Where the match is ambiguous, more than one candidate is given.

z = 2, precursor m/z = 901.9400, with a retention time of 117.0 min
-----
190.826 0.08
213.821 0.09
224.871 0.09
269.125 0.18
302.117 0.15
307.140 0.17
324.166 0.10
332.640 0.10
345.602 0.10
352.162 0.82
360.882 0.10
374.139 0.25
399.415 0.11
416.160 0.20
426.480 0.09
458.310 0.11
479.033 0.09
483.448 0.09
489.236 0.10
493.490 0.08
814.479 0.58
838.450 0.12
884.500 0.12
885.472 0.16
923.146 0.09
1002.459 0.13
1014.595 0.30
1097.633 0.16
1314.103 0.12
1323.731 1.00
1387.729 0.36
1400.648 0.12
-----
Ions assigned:
ion	m/z
y4	458.310
y8	814.479
y10 +LS	1014.595
y13 +PEM(ox)	1387.729
b4	269.125
b5 +M(ox)	416.160
y11-CH4SO	1097.633
y13-CH4SO	1323.731
b5-CH4SO	352.162
int PGM(ox)	302.117
int M(ox)PE	374.139
Peptide matches:
* GGPGM(ox)PEM(ox)LSPTSAIIGR, probability 0.90
Formula: C75H127N21O26S2
Calculated mass: 1801.8703 Da
Matched intensity: 64%
Bond coverage: 5 of 17
Source protein: Dihydroxy-acid dehydratase (ilvD, Q8KER4)
Residues: 441-458
Precursor neutral mass: 1801.865 Da
Order not shown by the fragments: G1-G4, P6-M8, L9-S10, P11-A14, I15-R18

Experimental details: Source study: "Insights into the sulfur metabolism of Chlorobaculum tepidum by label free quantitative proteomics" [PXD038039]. Sample origin: Chlorobaculum tepidum TLS. Sample details: material: whole cell lysate; time: 40 hours post incubation. Digested with trypsin. Fragmentation: HCD.